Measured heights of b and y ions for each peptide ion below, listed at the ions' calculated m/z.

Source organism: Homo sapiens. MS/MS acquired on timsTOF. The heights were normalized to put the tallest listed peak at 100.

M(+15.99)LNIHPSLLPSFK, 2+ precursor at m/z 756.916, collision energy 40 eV
478.266 : 100 = y4
922.482 : 79 = b8
488.254 : 71 = b4
888.519 : 66 = y8
625.313 : 65 = b5
1035.566 : 58 = b9
294.181 : 58 = y2
1219.650 : 51 = b11
375.170 : 47 = b3
1025.578 : 43 = y9
791.466 : 39 = y7
261.127 : 38 = b2
722.365 : 38 = b6
381.213 : 35 = y3
591.350 : 31 = y5
704.434 : 20 = y6
809.397 : 15 = b7
1138.662 : 7 = y10

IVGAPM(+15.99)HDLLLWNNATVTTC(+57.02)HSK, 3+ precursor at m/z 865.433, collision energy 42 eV
1004.483 : 100 = y9
1118.526 : 80 = y10
616.788 : 80 = y11^2
419.200 : 74 = b8^2
1418.648 : 73 = y12
738.887 : 66 = b13^2
1191.570 : 61 = y21^2
588.826 : 58 = b11^2
795.909 : 55 = b14^2
709.828 : 54 = y12^2
559.767 : 45 = y10^2
950.476 : 42 = b9
832.398 : 39 = y7
933.446 : 37 = y8
722.365 : 33 = b7
733.330 : 33 = y6
1232.569 : 33 = y11
632.282 : 32 = y5
1005.497 : 27 = y17^2
341.218 : 27 = b4
531.234 : 26 = y4
1362.724 : 25 = b12
1224.594 : 24 = b22^2
1176.645 : 21 = b11
1063.560 : 8 = b10

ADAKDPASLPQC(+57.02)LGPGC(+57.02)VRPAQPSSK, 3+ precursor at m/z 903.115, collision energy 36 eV
1104.057 : 100 = y21^2
1161.570 : 100 = y22^2
919.954 : 88 = y17^2
418.230 : 79 = y4
1340.674 : 79 = y13
501.230 : 78 = b5
869.436 : 70 = b9
871.427 : 66 = y16^2
714.378 : 53 = y7
1020.012 : 25 = y19^2

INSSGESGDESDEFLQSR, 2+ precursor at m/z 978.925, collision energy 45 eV
390.210 : 100 = y3
262.151 : 66 = y2
402.198 : 55 = b4
847.343 : 54 = b9
981.464 : 53 = y8
1369.587 : 52 = y12
675.294 : 50 = b7
1110.506 : 42 = y9
588.262 : 41 = b6
503.294 : 37 = y4
650.362 : 35 = y5
976.385 : 34 = b10
779.405 : 28 = y6
1307.487 : 15 = b13
1555.651 : 6 = y14

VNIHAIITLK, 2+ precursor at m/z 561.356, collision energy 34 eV
658.450 : 100 = y6
535.299 : 62 = b5
587.413 : 59 = y5
361.245 : 58 = y3
474.329 : 47 = y4
214.119 : 45 = b2
795.509 : 44 = y7
327.203 : 35 = b3
761.467 : 33 = b7
464.262 : 31 = b4
648.383 : 30 = b6
908.593 : 18 = y8
862.515 : 16 = b8
1022.636 : 16 = y9
260.197 : 13 = y2

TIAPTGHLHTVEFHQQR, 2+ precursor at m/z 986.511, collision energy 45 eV
928.500 : 100 = b9
943.474 : 80 = y7
1181.581 : 79 = y9
844.406 : 57 = y6
791.441 : 52 = b8
715.363 : 51 = y5

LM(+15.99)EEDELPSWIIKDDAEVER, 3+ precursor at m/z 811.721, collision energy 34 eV
800.900 : 100 = b13^2
634.239 : 72 = b5
835.941 : 58 = y14^2
1187.627 : 55 = y10
603.310 : 53 = y5
1160.536 : 50 = y19^2
730.873 : 46 = y12^2
833.364 : 38 = y7
481.233 : 33 = y8^2
779.399 : 33 = y13^2
957.976 : 33 = y16^2
390.169 : 31 = b3
961.458 : 31 = y8
519.212 : 30 = b4
1087.018 : 28 = y18^2
900.462 : 26 = y15^2
876.366 : 19 = b7

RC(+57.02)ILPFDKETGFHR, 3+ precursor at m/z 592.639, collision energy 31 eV
617.315 : 100 = y5
543.307 : 89 = b4
746.358 : 59 = y6
459.246 : 49 = y3
617.304 : 43 = y10^2
516.268 : 41 = y4
430.223 : 33 = b3
320.684 : 33 = b5^2
810.404 : 32 = y13^2
801.398 : 32 = b13^2
902.455 : 30 = b7
437.730 : 30 = y7^2
787.428 : 25 = b6
874.453 : 19 = y7
989.480 : 19 = y8
1233.601 : 17 = y10
630.824 : 10 = b10^2
1136.548 : 7 = y9

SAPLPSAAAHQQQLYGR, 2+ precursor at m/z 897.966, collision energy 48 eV
508.288 : 100 = y4
636.346 : 60 = y5
256.129 : 46 = b3
1100.560 : 38 = y9
1029.522 : 37 = y8
892.464 : 18 = y7
1426.719 : 14 = y13
764.405 : 8 = y6

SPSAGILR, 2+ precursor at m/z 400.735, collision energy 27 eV
713.430 : 100 = y7
288.203 : 94 = y2
529.346 : 79 = y5
458.309 : 75 = y4
401.287 : 49 = y3
616.378 : 36 = y6
626.351 : 17 = b7

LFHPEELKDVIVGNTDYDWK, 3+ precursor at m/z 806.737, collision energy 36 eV
661.361 : 100 = b11^2
398.219 : 67 = b3
604.819 : 67 = b10^2
753.357 : 60 = b6
605.791 : 53 = y10^2
448.219 : 52 = y3
549.249 : 41 = y9^2
1136.550 : 39 = b19^2
611.282 : 36 = y4
827.357 : 35 = y6
726.309 : 29 = y5
1097.490 : 23 = y9
998.421 : 21 = y8

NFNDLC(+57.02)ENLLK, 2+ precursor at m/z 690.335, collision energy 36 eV
487.324 : 100 = y4
776.397 : 77 = y6
1118.551 : 64 = y9
491.188 : 61 = b4
889.481 : 49 = y7
1007.389 : 48 = b8
616.366 : 47 = y5
1120.473 : 39 = b9